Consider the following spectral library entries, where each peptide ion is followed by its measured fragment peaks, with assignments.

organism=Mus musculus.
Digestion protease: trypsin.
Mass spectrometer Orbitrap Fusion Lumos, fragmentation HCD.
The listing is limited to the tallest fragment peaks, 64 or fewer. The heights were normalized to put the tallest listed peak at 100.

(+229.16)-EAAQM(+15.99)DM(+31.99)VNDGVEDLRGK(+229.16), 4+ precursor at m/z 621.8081
mz 120.0807; rel 8,
mz 136.0756; rel 16,
mz 171.1128; rel 9,
mz 175.1187; rel 17,
mz 178.1981; rel 14,
mz 178.2048; rel 36,
mz 199.1075; rel 11,
mz 230.1700; rel 100; id tag ion,
mz 263.0696; rel 9,
mz 265.1180; rel 8,
mz 279.0642; rel 9,
mz 349.2438; rel 22,
mz 351.7450; rel 48; id y4^2,
mz 359.2130; rel 8; id b1,
mz 376.2758; rel 67; id y1,
mz 377.2386; rel 41,
mz 409.2590; rel 8; id y5^2,
mz 430.2500; rel 29; id b2,
mz 433.2967; rel 15; id y2,
mz 447.3131; rel 20,
mz 473.2927; rel 8; id a3,
mz 473.3291; rel 12,
mz 478.7852; rel 8,
mz 501.2874; rel 49; id b3,
mz 502.2624; rel 8,
mz 505.3187; rel 10,
mz 518.3136; rel 13,
mz 551.8251; rel 42; id y8^2,
mz 584.3712; rel 7,
mz 589.8627; rel 9,
mz 600.6490; rel 12,
mz 601.3499; rel 7; id a4,
mz 602.3715; rel 25,
mz 605.3461; rel 9,
mz 609.3384; rel 17; id y9^2,
mz 612.8826; rel 8,
mz 615.3463; rel 9,
mz 616.3499; rel 11,
mz 629.3458; rel 45; id b4,
mz 657.8477; rel 18; id y10-NH3^2,
mz 666.3602; rel 38; id y10^2,
mz 667.4091; rel 16,
mz 715.4557; rel 23,
mz 715.8936; rel 17; id y11^2,
mz 719.3928; rel 12,
mz 728.4309; rel 18,
mz 729.4333; rel 33,
mz 731.3996; rel 9,
mz 786.4197; rel 12,
mz 801.4302; rel 12,
mz 841.5134; rel 7,
mz 842.5168; rel 16,
mz 855.4257; rel 15,
mz 865.4618; rel 41,
mz 866.4650; rel 85,
mz 867.4222; rel 10,
mz 891.4072; rel 11; id b6,
mz 943.5654; rel 17,
mz 1013.5338; rel 13,
mz 1021.5156; rel 18,
mz 1044.6130; rel 18,
mz 1084.5693; rel 15,
mz 1085.5688; rel 39,
mz 1088.5781; rel 30
Posterior probability: 90%

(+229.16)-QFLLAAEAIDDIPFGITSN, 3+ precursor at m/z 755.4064
mz 120.0806; rel 8; id immonium F,
mz 133.0606; rel 22; id y1,
mz 136.0755; rel 3,
mz 143.0813; rel 6; id int(AA),
mz 143.1177; rel 5,
mz 157.1334; rel 10; id int(LA-CO),
mz 161.0919; rel 7; id int(TS-CO),
mz 171.0763; rel 3; id int(TS-H2O),
mz 173.0918; rel 4; id int(AE-CO),
mz 178.2008; rel 43,
mz 178.2073; rel 5,
mz 184.0601; rel 3,
mz 185.1283; rel 5; id int(LA),
mz 189.0868; rel 8; id int(TS),
mz 201.0868; rel 17; id int(AE),
mz 201.1231; rel 3; id int(ID-CO),
mz 203.0661; rel 17; id y2-NH3,
mz 217.1333; rel 30; id int(PF-CO),
mz 220.0926; rel 19; id y2,
mz 229.1180; rel 4; id int(ID),
mz 230.1699; rel 8; id tag ion,
mz 245.1282; rel 22; id int(PF),
mz 259.1035; rel 3,
mz 268.1654; rel 3,
mz 272.1240; rel 8; id int(AAE),
mz 272.1604; rel 6; id int(GIT),
mz 286.1032; rel 3,
mz 300.1553; rel 4; id int(AID),
mz 302.1498; rel 57; id int(PFG),
mz 309.6943; rel 4,
mz 321.1404; rel 10; id y3,
mz 344.1451; rel 11; id int(IDD),
mz 358.2287; rel 16; id b1,
mz 366.2363; rel 19,
mz 376.2755; rel 6,
mz 387.2392; rel 26,
mz 401.7547; rel 30,
mz 415.1820; rel 6; id int(AIDD),
mz 415.2339; rel 14; id int(IPFG),
mz 437.2732; rel 13,
mz 477.3023; rel 3; id a2,
mz 498.2713; rel 5,
mz 501.7946; rel 6,
mz 505.2971; rel 33; id b2,
mz 516.2817; rel 3; id int(PFGIT),
mz 590.3857; rel 4; id a3,
mz 618.3810; rel 73; id b3,
mz 645.2880; rel 4,
mz 703.4700; rel 4; id a4,
mz 731.4651; rel 100; id b4,
mz 735.3664; rel 8; id y7,
mz 774.5071; rel 3; id a5,
mz 802.5020; rel 87; id b5,
mz 873.5388; rel 49; id b6,
mz 915.5245; rel 5,
mz 974.5850; rel 4; id a7,
mz 1002.5815; rel 38; id b7,
mz 1073.6183; rel 32; id b8,
mz 1186.6975; rel 4; id b9,
mz 1302.7251; rel 4,
mz 1399.7452; rel 4,
mz 1416.7559; rel 16; id b11,
mz 1417.7581; rel 26; id b11 isotope,
mz 1530.8346; rel 4
Posterior probability: 99%

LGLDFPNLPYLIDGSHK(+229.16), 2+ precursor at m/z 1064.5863
mz 120.0804; rel 15; id immonium F,
mz 143.1176; rel 5; id a2,
mz 167.0810; rel 9,
mz 171.1122; rel 14; id b2,
mz 178.1999; rel 56,
mz 178.2065; rel 20,
mz 183.1487; rel 4,
mz 184.1072; rel 4; id int(PN-CO),
mz 188.1593; rel 5,
mz 212.1024; rel 51; id int(PN),
mz 230.1696; rel 40; id tag ion,
mz 233.1277; rel 8; id int(PY-CO),
mz 233.1647; rel 5,
mz 235.1072; rel 6; id int(DF-CO),
mz 239.1749; rel 6,
mz 245.1644; rel 6,
mz 261.1229; rel 18; id int(PY),
mz 263.1021; rel 6; id int(DF),
mz 273.1595; rel 12,
mz 280.1654; rel 6,
mz 286.1393; rel 20; id int(GLD),
mz 297.1914; rel 6,
mz 325.1866; rel 28; id int(PNL),
mz 331.1653; rel 4,
mz 354.2017; rel 6,
mz 359.1715; rel 6; id int(FPN),
mz 374.2071; rel 21; id int(LPY),
mz 376.1859; rel 6; id int(LDF),
mz 376.2752; rel 52; id y1,
mz 386.2439; rel 4,
mz 399.2232; rel 13; id b4,
mz 405.2127; rel 9,
mz 433.2086; rel 8; id int(GLDF),
mz 467.2863; rel 9,
mz 472.2559; rel 6; id int(FPNL),
mz 487.2905; rel 5; id int(LPYL),
mz 495.2935; rel 4,
mz 501.2692; rel 9,
mz 513.3343; rel 36; id y2,
mz 518.2974; rel 7,
mz 600.3662; rel 14; id y3,
mz 602.3193; rel 5; id int(PYLID),
mz 610.3206; rel 4,
mz 629.8529; rel 10; id y9^2,
mz 657.3879; rel 91; id y4,
mz 670.3922; rel 5,
mz 772.4149; rel 47; id y5,
mz 867.4879; rel 5; id y6-H2O,
mz 885.4988; rel 36; id y6,
mz 901.4441; rel 5,
mz 998.5823; rel 19; id y7,
mz 1102.5693; rel 6,
mz 1161.6481; rel 10; id y8,
mz 1162.6471; rel 11; id y8 isotope,
mz 1223.6805; rel 5,
mz 1240.6849; rel 9; id y9-H2O,
mz 1241.6930; rel 10; id y9-H2O isotope,
mz 1258.6990; rel 84; id y9,
mz 1259.7024; rel 100; id y9 isotope,
mz 1371.7817; rel 5; id y10,
mz 1372.7833; rel 6; id y10 isotope,
mz 1486.8262; rel 8,
mz 1582.8794; rel 9; id y12,
mz 1583.8833; rel 22
Posterior probability: 99%

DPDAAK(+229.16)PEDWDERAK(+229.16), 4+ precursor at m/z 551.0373
mz 178.2010; rel 11,
mz 185.0920; rel 27; id a2,
mz 199.1077; rel 4,
mz 213.0870; rel 26; id b2,
mz 227.1026; rel 4,
mz 230.1701; rel 69; id tag ion,
mz 268.0929; rel 4,
mz 284.1241; rel 7; id int(PDA),
mz 293.0769; rel 6,
mz 294.1084; rel 5,
mz 302.2107; rel 8; id y3^2,
mz 310.1033; rel 7; id b3-H2O,
mz 313.2437; rel 7,
mz 328.1140; rel 31; id b3,
mz 330.2703; rel 7,
mz 342.1296; rel 7; id int(PED),
mz 356.7133; rel 6,
mz 366.7320; rel 58; id y4^2,
mz 376.2756; rel 14; id y1,
mz 386.2601; rel 12,
mz 399.1511; rel 11; id b4,
mz 414.2266; rel 4; id b6^2,
mz 429.3022; rel 20; id y2-H2O,
mz 447.3128; rel 15; id y2,
mz 457.2976; rel 5,
mz 470.1881; rel 5; id b5,
mz 472.3442; rel 4,
mz 500.3394; rel 18; id int(AAK(+229.16)),
mz 505.3178; rel 5,
mz 517.2850; rel 28; id y6^2,
mz 574.3304; rel 4,
mz 574.7982; rel 10; id y7^2,
mz 575.2994; rel 11; id y7^2 isotope,
mz 576.3553; rel 6,
mz 577.9861; rel 7; id y10^3,
mz 578.3200; rel 18,
mz 587.3717; rel 5,
mz 601.6648; rel 7; id y11^3,
mz 601.9990; rel 22,
mz 615.3660; rel 22; id int(DAAK(+229.16)),
mz 625.3446; rel 8; id y12^3,
mz 625.6779; rel 24,
mz 639.3191; rel 7; id y8^2,
mz 639.8207; rel 9; id y8^2 isotope,
mz 643.2350; rel 4; id int(PEDWD),
mz 663.6859; rel 4; id y13^3,
mz 664.0200; rel 24,
mz 687.8456; rel 66; id y9^2,
mz 688.3470; rel 100; id y9^2 isotope,
mz 691.3817; rel 15,
mz 699.3865; rel 4; id int(K(+229.16)PED),
mz 715.4291; rel 5; id y4-NH3,
mz 770.4237; rel 4,
mz 787.9122; rel 4,
mz 823.4314; rel 4,
mz 830.4557; rel 5; id y5-NH3,
mz 841.4603; rel 5,
mz 858.9483; rel 4,
mz 876.4371; rel 3,
mz 916.4630; rel 3,
mz 1216.5551; rel 9,
mz 1217.5562; rel 13,
mz 1220.5669; rel 9,
mz 1375.6816; rel 4
Posterior probability: 99%